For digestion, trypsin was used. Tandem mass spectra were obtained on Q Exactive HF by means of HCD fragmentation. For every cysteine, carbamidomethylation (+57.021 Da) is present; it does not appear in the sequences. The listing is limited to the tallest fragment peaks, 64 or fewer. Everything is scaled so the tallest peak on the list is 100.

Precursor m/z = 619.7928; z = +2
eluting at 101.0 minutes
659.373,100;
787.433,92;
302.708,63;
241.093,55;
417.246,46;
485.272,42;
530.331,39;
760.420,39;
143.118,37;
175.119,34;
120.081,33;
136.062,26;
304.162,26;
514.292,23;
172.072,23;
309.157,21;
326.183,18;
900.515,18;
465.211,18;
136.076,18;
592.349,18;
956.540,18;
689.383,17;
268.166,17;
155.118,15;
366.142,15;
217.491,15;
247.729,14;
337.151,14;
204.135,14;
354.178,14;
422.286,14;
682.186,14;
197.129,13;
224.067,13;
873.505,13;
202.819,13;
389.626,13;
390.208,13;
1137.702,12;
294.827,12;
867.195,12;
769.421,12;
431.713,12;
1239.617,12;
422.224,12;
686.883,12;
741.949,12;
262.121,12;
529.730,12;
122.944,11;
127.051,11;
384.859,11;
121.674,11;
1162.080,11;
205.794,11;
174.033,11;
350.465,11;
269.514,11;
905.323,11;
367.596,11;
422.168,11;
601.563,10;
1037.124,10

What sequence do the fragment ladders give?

Precursor at m/z 619.7928 and 2+, hence neutral mass 1237.571 Da.

Here is the y series, read from the C-terminus and starting from water plus a proton (19.018):
y1 175.119: +156.101 = R
y2 304.162: +129.043 = E
y3 417.246: +113.084 = L/I
y4 530.331: +113.085 = L/I
y5 659.373: +129.042 = E
y6 787.433: +128.060 = Q
y7 900.515: +113.082 = L/I
Mass difference, last y ion to MH+: 338.06 = residues left unassigned

Result: (338.06 Da)LQELLER, incomplete where a mass is shown. L stands for leucine or isoleucine, which have the same mass.

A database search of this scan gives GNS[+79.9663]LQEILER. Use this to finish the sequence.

338.06 = GNS[+79.9663] (calculated 338.063)
Whole peptide: calculated 1237.570 Da, measured 1237.571.

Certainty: almost certain, 99%
Ions assigned:
172.072	b2
175.119	y1
241.093	b3-H3PO4
304.162	y2
354.178	b4-H3PO4
417.246	y3
485.272	y8-H3PO4^2
530.331	y4
659.373	y5
769.421	y6-H2O
787.433	y6
900.515	y7